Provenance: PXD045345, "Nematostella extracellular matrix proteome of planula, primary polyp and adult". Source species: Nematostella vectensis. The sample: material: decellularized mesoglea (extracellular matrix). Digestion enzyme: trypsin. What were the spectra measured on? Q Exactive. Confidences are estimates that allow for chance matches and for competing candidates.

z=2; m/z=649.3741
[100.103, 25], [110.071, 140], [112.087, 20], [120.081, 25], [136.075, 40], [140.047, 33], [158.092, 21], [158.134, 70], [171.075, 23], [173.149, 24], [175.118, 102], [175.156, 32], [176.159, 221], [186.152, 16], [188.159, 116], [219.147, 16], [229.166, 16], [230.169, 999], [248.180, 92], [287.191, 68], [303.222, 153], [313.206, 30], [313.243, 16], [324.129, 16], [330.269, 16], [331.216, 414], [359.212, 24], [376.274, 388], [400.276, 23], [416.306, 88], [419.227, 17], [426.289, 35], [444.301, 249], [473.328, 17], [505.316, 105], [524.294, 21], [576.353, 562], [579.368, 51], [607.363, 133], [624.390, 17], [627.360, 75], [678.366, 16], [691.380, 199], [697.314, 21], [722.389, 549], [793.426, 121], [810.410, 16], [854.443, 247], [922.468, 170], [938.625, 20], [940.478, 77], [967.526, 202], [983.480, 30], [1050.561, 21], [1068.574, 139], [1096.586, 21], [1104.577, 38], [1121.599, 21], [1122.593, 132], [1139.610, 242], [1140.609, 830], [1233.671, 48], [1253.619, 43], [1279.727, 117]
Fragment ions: 376.274 -> y1, 505.316 -> y2, 576.353 -> y3, 691.380 -> y4, 854.443 -> y5, 967.526 -> y6, 331.216 -> b1, 444.301 -> b2, 607.363 -> b3, 722.389 -> b4, 793.426 -> b5, 922.468 -> b6, 426.289 -> b2-18, 303.222 -> a1, 416.306 -> a2, 579.368 -> a3, 136.075 -> immonium Y, 230.169 -> cleaved tag
Best match: [+229.1629]-TLYDAEK[+229.1629] (99%)
Modified residues: a TMT 6/10/11-plex tag on the N-terminus and a TMT 6/10/11-plex tag on K7
Calculated mass: 1296.7331 Da
Error: +0.4 ppm
Explained intensity: 60%
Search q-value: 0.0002
Source protein: Translation initiation factor 3 N-terminal domain-containing protein (NEMVEDRAFT_v1g239577, A7RNF7)
Organism: Nematostella vectensis
Order not fixed by the main ion series: none